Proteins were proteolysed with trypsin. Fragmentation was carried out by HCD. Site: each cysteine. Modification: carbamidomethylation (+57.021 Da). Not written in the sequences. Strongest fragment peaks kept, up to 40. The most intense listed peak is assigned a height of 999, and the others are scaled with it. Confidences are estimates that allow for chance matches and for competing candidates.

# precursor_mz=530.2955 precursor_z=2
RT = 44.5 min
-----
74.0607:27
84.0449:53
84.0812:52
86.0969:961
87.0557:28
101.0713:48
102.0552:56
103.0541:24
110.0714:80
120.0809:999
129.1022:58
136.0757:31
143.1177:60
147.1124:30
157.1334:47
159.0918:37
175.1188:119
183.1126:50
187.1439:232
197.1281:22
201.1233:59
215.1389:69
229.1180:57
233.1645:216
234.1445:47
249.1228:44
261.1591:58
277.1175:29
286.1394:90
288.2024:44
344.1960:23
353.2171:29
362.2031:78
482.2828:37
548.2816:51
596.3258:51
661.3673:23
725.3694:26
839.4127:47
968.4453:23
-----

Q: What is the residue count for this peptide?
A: Residue count: 10.

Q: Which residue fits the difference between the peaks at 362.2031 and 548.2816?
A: Between the peaks lies a gap of 186.0785, matching tryptophan (W), for which the residue mass is 186.0793.

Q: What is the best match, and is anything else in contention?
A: LDGLLWGASK
How sure: confident
Also possible: none close

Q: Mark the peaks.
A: 84.0812 = immonium K-NH3, 86.0969 = immonium L/I, 129.1022 = y1-H2O, 147.1124 = y1, 159.0918 = immonium W, 201.1233 = a2, 229.1180 = b2, 234.1445 = y2, 286.1394 = b3, 344.1960 = y4-H2O, 362.2031 = y4, 548.2816 = y5, 661.3673 = y6
Likely interfering peptide: FLTLFENENGHIR (3+), giving 175.1188 = y1, 261.1591 = b2, 288.2024 = y2, 482.2828 = y4, 596.3258 = y5, 725.3694 = y6, 839.4127 = y7